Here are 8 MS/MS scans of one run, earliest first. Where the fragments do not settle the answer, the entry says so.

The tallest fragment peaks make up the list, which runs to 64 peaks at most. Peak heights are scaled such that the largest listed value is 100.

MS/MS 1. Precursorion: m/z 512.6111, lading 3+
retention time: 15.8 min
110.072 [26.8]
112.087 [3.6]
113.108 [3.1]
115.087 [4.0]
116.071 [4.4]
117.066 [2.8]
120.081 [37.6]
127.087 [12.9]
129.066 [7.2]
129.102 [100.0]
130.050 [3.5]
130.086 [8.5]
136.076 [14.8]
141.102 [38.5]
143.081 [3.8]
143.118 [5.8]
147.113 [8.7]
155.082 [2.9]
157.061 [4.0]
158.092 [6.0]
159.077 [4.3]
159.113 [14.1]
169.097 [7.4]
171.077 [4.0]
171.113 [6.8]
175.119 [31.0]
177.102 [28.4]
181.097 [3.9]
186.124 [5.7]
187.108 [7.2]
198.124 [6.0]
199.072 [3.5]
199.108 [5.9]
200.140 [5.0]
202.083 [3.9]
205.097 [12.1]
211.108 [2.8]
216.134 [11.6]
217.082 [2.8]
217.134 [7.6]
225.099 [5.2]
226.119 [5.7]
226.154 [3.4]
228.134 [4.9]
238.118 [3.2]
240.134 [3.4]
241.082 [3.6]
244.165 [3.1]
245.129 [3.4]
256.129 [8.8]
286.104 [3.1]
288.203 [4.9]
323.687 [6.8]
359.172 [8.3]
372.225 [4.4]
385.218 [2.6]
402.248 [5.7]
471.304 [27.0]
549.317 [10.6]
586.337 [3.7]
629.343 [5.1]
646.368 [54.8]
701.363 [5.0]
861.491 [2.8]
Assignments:
175.119,y1+
288.203,y2+
402.248,y3+
549.317,y4+
646.368,y5+
323.687,y5++
861.491,y7+
216.134,b2+
158.092,y1-NH3+
385.218,y3-NH3+
629.343,y5-NH3+
198.124,b2-H2O+
199.108,b2-NH3+
359.172,internal PFN
112.087,immonium R-NH3
120.081,immonium F
Leading candidate: KSVSSE(cam)SKPFNLR (very low); else K(cam)SVSSESKPFNLR (very low); else KSVSSESK(cam)PFNLR (very low); else (cam)-KSVSSESKPFNLR (very low)

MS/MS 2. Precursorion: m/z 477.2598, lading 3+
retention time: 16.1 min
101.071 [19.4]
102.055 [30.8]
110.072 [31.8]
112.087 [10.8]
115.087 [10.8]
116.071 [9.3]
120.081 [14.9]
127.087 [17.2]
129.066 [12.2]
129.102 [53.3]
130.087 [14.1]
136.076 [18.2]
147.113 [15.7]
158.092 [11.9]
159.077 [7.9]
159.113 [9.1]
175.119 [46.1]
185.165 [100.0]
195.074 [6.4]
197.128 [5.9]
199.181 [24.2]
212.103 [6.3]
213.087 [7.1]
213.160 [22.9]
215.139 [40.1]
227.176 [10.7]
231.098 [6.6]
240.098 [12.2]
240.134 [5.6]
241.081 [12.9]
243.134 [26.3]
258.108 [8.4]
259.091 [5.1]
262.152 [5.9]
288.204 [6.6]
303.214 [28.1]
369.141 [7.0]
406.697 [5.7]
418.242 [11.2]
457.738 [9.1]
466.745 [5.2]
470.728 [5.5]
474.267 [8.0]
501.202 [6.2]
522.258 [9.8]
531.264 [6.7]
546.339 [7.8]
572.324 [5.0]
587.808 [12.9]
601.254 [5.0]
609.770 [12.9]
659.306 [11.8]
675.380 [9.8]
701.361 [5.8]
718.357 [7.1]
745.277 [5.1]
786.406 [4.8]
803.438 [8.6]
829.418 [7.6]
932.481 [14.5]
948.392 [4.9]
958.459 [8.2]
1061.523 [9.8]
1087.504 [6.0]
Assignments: no assignments
Leading candidate: no reliable match

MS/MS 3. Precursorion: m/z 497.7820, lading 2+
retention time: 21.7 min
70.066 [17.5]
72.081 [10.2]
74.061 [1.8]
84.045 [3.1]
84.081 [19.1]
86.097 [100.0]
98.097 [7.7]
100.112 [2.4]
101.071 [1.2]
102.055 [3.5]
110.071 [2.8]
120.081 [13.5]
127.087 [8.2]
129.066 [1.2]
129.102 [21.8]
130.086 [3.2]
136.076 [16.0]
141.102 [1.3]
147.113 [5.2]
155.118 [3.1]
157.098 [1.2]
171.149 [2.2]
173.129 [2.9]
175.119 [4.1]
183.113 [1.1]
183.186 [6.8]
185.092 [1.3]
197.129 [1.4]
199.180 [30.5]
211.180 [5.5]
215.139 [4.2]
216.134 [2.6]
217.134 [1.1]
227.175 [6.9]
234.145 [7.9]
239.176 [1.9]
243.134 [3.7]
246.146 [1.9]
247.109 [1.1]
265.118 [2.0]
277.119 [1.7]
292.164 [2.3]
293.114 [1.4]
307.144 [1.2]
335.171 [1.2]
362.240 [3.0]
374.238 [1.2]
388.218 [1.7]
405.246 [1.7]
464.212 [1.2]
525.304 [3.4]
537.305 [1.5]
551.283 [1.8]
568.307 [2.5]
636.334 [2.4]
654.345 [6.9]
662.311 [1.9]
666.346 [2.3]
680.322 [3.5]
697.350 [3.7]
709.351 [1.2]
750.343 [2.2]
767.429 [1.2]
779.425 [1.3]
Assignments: no assignments
Leading candidate: no peptide assigned

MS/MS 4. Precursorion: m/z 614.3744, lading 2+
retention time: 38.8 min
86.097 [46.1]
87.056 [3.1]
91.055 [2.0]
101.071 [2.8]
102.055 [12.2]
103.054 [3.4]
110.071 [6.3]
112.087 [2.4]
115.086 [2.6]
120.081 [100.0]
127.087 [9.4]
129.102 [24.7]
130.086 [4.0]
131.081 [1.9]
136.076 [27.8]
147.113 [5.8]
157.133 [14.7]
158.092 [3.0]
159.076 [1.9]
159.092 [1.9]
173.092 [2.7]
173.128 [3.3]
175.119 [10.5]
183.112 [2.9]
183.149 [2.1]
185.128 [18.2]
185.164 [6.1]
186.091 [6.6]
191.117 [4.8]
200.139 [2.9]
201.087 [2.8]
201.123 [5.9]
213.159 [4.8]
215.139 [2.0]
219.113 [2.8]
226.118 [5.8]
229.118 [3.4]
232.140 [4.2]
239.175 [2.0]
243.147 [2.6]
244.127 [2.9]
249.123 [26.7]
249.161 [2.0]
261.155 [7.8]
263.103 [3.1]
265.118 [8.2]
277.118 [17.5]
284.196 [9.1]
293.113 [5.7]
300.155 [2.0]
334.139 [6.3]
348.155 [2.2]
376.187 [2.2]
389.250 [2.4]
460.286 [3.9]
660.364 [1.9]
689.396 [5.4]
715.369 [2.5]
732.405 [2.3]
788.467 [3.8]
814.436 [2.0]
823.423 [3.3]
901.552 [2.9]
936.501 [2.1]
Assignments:
175.119,y1+
232.140,y2+
732.405,y6+
185.128,b2+
284.196,b3+
158.092,y1-NH3+
715.369,y6-NH3+
814.436,y7-NH3+
157.133,a2+
86.097,immonium L/I
102.055,immonium E
112.087,immonium R-NH3
Leading candidate: AIVIVTVK(carb)EGR (very low)

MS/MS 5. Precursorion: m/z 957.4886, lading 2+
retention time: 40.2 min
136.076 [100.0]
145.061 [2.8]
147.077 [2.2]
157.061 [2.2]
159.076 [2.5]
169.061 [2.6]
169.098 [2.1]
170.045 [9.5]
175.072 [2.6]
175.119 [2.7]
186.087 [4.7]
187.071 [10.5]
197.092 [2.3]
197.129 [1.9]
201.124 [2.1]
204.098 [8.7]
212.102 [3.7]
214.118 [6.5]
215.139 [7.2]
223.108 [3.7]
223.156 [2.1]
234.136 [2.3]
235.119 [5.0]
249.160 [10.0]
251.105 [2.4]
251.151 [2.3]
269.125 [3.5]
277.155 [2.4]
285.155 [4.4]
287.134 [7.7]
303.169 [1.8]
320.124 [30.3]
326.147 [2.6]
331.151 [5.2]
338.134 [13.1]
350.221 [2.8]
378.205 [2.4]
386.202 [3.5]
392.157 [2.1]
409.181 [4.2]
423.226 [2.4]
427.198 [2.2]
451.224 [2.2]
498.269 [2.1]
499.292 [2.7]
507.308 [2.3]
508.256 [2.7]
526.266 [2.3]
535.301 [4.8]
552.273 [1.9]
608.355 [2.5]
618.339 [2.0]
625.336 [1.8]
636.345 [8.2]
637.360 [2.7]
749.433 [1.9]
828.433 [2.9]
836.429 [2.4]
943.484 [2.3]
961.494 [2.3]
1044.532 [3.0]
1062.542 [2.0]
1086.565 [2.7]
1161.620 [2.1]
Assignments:
204.098,y2+
303.169,y3+
828.433,y9+
175.072,b2+
338.134,b3+
451.224,b4+
552.273,b5+
836.429,b8+
1086.565,b10+
186.087,y2-H2O+
187.071,y2-NH3+
285.155,y3-H2O+
157.061,b2-H2O+
320.124,b3-H2O+
147.077,a2+
423.226,a4+
159.076,internal TG
197.129,internal IT-H2O
201.124,internal TV
214.118,internal VN
215.139,internal IT
223.108,internal SY-CO
223.156,internal LH-CO
235.119,internal HP
249.160,internal YI-CO
251.105,internal SY
251.151,internal LH
269.125,internal PNG
277.155,internal YI
326.147,internal PNGG
350.221,internal VLH
378.205,internal YIT
427.198,internal PNGGT
526.266,internal PNGGTV
136.076,immonium Y
Leading candidate: SSYITGQVLHPNGGTVVNA (high)

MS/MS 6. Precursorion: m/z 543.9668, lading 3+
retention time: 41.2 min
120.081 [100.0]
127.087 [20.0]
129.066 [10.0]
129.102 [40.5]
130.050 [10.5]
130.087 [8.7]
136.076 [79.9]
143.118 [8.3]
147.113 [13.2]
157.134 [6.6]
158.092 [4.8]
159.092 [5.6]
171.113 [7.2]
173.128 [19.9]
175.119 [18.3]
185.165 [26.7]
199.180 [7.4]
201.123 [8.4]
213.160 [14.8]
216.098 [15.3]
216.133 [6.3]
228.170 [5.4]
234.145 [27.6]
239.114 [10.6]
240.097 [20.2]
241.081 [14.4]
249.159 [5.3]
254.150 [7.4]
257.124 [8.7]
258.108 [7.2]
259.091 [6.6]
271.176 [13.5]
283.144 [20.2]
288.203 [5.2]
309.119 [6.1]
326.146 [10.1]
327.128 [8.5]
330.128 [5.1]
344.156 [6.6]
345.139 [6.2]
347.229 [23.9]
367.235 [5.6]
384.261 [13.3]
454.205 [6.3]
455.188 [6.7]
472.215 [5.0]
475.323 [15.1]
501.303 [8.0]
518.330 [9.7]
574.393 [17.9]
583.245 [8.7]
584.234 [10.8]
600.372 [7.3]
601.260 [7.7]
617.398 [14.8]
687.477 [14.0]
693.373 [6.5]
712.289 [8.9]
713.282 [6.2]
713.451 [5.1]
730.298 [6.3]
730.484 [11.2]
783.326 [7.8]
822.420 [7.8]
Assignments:
147.113,y1+
234.145,y2+
347.229,y3+
518.330,y4+
617.398,y5+
730.484,y6+
257.124,b2+
344.156,b3+
472.215,b4+
601.260,b5+
730.298,b6+
129.102,y1-H2O+
130.087,y1-NH3+
216.133,y2-H2O+
501.303,y4-NH3+
600.372,y5-NH3+
713.451,y6-NH3+
239.114,b2-H2O+
240.097,b2-NH3+
326.146,b3-H2O+
327.128,b3-NH3+
454.205,b4-H2O+
455.188,b4-NH3+
583.245,b5-H2O+
584.234,b5-NH3+
712.289,b6-H2O+
783.326,b7-H2O+
330.128,internal EEA
345.139,internal SQE
384.261,internal IVK(carb)
Leading candidate: QQSQEEAVIVK(carb)LSK (high)

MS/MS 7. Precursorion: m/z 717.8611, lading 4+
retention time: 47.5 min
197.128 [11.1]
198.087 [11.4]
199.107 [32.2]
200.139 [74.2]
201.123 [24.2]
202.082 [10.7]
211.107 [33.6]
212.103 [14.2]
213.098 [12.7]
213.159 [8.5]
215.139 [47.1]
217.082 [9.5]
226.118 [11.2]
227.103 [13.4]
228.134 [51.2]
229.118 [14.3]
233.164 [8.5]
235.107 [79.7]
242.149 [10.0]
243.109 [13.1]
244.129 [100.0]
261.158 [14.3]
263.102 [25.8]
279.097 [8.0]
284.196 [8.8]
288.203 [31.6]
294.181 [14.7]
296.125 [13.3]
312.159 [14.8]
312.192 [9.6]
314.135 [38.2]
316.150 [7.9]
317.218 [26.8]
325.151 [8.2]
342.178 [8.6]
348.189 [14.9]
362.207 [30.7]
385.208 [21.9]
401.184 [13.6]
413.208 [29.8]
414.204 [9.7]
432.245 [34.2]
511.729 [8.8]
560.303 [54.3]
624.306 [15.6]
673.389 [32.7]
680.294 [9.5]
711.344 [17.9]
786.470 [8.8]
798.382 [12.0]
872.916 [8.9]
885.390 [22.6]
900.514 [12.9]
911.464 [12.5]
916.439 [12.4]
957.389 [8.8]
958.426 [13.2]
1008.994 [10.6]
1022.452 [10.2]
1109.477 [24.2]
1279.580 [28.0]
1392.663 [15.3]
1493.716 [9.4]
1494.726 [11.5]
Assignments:
624.306,y5+
711.344,y6+
885.390,y7+
1022.452,y8+
511.729,y8++
1109.477,y9+
1279.580,y11+
1392.663,y12+
1493.716,y13+
872.916,y16++
916.439,y17++
228.134,b2+
342.178,b3+
211.107,b2-NH3+
325.151,b3-NH3+
200.139,a2+
202.082,internal SGG
284.196,internal VAL
296.125,internal PTD-H2O
314.135,internal PTD
316.150,internal TDV
385.208,internal DVVA
1494.726,y13+ isotope
Leading candidate: NLNPTDVVALSGGHTIGISHC(pam)SSFTNR (low)

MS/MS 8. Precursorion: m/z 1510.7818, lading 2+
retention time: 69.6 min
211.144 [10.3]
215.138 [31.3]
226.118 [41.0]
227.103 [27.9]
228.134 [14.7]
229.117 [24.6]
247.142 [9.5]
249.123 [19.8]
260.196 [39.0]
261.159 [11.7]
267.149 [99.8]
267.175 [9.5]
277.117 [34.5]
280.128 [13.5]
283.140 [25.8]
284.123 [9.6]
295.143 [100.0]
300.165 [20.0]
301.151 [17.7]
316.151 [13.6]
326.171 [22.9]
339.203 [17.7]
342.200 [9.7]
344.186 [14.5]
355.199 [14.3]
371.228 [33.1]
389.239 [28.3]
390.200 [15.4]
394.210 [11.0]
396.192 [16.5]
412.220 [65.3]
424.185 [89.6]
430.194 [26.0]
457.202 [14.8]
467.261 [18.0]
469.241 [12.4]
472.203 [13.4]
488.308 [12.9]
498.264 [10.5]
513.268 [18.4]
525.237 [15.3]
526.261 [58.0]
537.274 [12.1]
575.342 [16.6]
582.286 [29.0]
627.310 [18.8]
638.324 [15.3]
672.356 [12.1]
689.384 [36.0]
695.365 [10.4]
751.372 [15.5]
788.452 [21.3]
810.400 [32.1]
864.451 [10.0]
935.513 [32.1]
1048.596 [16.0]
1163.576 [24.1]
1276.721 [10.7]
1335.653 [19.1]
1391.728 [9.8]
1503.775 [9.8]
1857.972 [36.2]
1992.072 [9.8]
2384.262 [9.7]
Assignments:
260.196,y2+
389.239,y3+
488.308,y4+
575.342,y5+
689.384,y6+
788.452,y7+
935.513,y8+
1048.596,y9+
1276.721,y11+
1391.728,y12+
295.143,b2+
424.185,b3+
537.274,b4+
638.324,b5+
1163.576,b9+
1857.972,b15+
371.228,y3-H2O+
672.356,y6-NH3+
267.149,a2+
396.192,a3+
215.138,internal IT
226.118,internal PQ
227.103,internal PE
229.117,internal DL
247.142,internal FV
249.123,internal FE-CO
261.159,internal IF
277.117,internal FE
283.140,internal VNS-H2O
300.165,internal K(cam)N
301.151,internal VNS
316.151,internal SVE
339.203,internal PQL
342.200,internal LDI
390.200,internal FEI
394.210,internal PEK(cam)-H2O
412.220,internal PEK(cam)
430.194,internal NSVE
467.261,internal PQLQ
472.203,internal QDLD
513.268,internal TPEK(cam)
526.261,internal PEK(cam)N
582.286,internal PQLQD
751.372,internal PEK(cam)NPQ
Leading candidate: FFEITPEK(cam)NPQLQDLDIFVNSVEIK (low); else FFEITPE(cam)KNPQLQDLDIFVNSVEIK (very low)

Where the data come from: Proteins were digested with trypsin. MS/MS fragmentation: HCD.